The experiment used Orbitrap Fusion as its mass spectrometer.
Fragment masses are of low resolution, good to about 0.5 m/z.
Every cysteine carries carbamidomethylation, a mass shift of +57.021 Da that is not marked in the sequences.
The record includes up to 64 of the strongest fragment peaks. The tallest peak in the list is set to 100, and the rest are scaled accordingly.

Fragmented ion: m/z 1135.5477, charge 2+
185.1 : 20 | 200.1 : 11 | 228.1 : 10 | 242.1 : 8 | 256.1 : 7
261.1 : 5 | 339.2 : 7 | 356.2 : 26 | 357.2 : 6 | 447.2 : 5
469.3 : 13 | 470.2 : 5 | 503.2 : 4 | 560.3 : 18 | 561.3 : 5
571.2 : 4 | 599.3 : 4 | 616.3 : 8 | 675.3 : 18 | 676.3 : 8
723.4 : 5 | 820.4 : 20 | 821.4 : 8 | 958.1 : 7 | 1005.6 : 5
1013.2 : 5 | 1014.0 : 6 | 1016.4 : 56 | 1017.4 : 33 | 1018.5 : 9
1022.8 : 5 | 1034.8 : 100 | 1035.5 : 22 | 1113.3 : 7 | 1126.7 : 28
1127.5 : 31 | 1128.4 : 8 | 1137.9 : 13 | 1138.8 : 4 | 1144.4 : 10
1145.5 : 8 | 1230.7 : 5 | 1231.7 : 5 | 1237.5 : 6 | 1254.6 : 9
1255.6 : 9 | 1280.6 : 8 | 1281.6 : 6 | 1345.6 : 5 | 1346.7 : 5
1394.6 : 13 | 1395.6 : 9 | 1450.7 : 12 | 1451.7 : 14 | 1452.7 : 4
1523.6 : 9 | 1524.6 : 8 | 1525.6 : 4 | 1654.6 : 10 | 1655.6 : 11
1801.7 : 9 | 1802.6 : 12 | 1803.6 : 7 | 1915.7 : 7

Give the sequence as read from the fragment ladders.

Neutral mass 2269.081 Da (precursor m/z 1135.5477, 2+).

From a start of water plus a proton (19.018), the y ions read from the C-terminal end:
y? 185.1: +166.1 = a stretch that the mass alone does not identify
y? 447.2: +262.1 = a gap that fits D + F, or D + M(+15.99), or M + M, or V + Y (order open)
y? 560.3: +113.1 = L/I
y? 675.3: +115.0 = D
y? 1016.4: +341.1 = a stretch that the mass alone does not identify
y? 1144.4: +128.0 = K/Q
y? 1280.6: +136.2 = a stretch that the mass alone does not identify
y? 1394.6: +114.0 = N
y? 1523.6: +129.0 = E
y? 1654.6: +131.0 = M
y? 1801.7: +147.1 = F
Delta mass, final y ion to intact peptide (MH+): 468.4 = a stretch that the mass alone does not identify

b ladder as read from the N-terminus, with a proton (1.007) as the base:
b2 228.1: +227.1 = a gap that fits A + R, or K/Q + V, or L/I + N (order open)
b3 356.2: +128.1 = K/Q
b4 469.3: +113.1 = L/I
b5 616.3: +147.0 = F
b? 1254.6: +638.3 = a stretch that the mass alone does not identify

Sequence with mass gaps: (227.1 Da)(K/Q)LFMEN(136.2 Da)(K/Q)(341.1 Da)DL(262.1 Da)(166.1 Da). Read L as L or I.

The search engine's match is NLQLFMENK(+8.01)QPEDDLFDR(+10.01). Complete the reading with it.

NL weighs 227.127, for the gap of 227.1.
K(+8.01) weighs 136.109, for the gap of 136.2.
PED weighs 341.122, for the gap of 341.1.
FD weighs 262.095, for the gap of 262.1.
R(+10.01) weighs 166.109, for the gap of 166.1.
The peptide's calculated mass is 2269.080 Da.

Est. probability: 0.99
Ion assignments: y1 185.1, a2 200.1, b2 228.1, b3-NH3 339.2, b3 356.2, b3 isotope 357.2, y3 447.2, b4 469.3, b4 isotope 470.2, y4 560.3, y4 isotope 561.3, b5-NH3 599.3, b5 616.3, y5 675.3, y5 isotope 676.3, y15++ 958.1, y8 1016.4, y8 isotope 1017.4, b17-H2O++ 1034.8, parent-NH3++ 1127.5, y9 1144.4, y9 isotope 1145.5, b10-NH3 1237.5, b10 1254.6, y10 1280.6, y10 isotope 1281.6, y11 1394.6, y11 isotope 1395.6, y12 1523.6, y12 isotope 1524.6, y13 1654.6, y13 isotope 1655.6, y14 1801.7, y14 isotope 1802.6